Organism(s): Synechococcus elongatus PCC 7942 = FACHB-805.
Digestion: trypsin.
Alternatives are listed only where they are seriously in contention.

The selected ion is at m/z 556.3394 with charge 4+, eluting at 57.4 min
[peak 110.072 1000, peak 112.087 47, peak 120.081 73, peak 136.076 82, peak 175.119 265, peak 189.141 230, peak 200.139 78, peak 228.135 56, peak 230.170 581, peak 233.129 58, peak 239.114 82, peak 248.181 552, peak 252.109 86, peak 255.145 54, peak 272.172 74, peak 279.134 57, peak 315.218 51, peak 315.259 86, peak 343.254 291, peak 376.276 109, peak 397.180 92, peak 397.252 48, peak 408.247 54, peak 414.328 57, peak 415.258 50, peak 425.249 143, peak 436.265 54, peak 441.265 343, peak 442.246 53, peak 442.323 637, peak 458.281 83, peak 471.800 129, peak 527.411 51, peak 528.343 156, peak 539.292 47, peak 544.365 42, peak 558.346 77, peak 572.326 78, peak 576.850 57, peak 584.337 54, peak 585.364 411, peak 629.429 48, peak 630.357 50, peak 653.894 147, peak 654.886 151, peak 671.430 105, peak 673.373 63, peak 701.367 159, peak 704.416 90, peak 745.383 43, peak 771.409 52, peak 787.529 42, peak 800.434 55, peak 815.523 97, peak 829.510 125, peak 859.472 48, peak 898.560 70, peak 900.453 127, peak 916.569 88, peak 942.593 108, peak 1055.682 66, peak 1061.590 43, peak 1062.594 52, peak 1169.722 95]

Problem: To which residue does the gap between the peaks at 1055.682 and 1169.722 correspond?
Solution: The distance between the peaks is 114.040, which fits the residue mass of asparagine (N), 114.043.

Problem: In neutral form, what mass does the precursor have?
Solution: The value is 2221.328 Da, the product of (m/z − 1.00728) and 4.

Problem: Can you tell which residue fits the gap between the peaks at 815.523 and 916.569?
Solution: The spacing comes out at 101.046. That corresponds to threonine (T), residue mass 101.048.

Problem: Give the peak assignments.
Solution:
* 175.119 = y1 +R
* 272.172 = y2 +P
* 629.429 = y3 +K[TMT6plex]
* 315.218 = y3²⁺
* 829.510 = y5 +AE
* 415.258 = y5²⁺
* 942.593 = y6 +L
* 471.800 = y6²⁺
* 1055.682 = y7 +L
* 528.343 = y7²⁺
* 1169.722 = y8 +N
* 585.364 = y8²⁺
* 653.894 = y9²⁺ +H
* 436.265 = y9³⁺
* 704.416 = y10²⁺ +T
* 343.254 = b1 +[TMT6plex]-I
* 442.323 = b2 +V
* 815.523 = b5 +LPY
* 916.569 = b6 +T
* 584.337 = b8²⁺ +HN
* 255.145 = y2-NH3
* 576.850 = y8-NH3²⁺
* 898.560 = b6-H2O
* 315.259 = a1
* 414.328 = a2
* 527.411 = a3
* 787.529 = a5
* 200.139 = int(NL-CO)
* 228.135 = int(NL)
* 239.114 = int(TH)
* 252.109 = int(HN)
* 558.346 = int(AEK[TMT6plex])
* 671.430 = int(LAEK[TMT6plex])
* 110.072 = immonium H
* 112.087 = immonium R-NH3
* 136.076 = immonium Y
* 230.170 = cleaved tag

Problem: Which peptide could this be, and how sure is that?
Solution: [TMT6plex]-IVLPYTHNLLAEK[TMT6plex]PR (near certain)

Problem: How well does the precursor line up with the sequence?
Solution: -3.0 ppm, based on a calculated m/z of 556.3411.